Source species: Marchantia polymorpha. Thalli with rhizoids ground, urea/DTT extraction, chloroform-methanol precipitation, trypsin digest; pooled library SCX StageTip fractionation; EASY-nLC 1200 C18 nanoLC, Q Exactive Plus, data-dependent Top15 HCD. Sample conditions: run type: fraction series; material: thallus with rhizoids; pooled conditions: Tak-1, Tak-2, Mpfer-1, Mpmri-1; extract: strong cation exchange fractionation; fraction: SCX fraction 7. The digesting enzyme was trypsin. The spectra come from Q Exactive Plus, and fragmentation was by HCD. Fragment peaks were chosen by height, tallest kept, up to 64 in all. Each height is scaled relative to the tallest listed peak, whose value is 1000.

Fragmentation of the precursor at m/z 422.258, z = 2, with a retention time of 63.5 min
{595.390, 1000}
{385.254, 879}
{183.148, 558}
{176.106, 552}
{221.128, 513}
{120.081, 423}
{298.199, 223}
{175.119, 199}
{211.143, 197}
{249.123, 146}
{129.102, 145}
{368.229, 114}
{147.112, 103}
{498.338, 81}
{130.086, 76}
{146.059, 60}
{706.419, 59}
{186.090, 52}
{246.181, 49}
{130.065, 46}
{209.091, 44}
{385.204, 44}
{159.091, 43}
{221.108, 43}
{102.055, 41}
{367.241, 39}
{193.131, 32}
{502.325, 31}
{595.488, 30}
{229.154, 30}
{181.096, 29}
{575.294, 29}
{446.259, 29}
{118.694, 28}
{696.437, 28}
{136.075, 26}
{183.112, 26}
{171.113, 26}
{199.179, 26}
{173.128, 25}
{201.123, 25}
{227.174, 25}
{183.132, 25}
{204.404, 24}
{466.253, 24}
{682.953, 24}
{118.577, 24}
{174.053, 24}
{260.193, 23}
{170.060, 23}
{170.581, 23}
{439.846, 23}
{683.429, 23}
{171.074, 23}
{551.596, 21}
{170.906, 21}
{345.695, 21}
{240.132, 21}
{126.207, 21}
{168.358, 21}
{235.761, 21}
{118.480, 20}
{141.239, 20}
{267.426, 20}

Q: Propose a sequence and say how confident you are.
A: FTPIPLR
Estimated probability: 0.99

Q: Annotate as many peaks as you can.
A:
F immonium	120.08
y1	175.12
internal-PI-CO	183.15
internal-PI	211.14
a2	221.13
b2	249.12
y5++	298.20
y3-H2O	367.24
y3-NH3	368.23
y3	385.25
y4	498.34
y5	595.39
y6	696.44

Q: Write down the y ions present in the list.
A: y1, y3, y4, y5 and y6.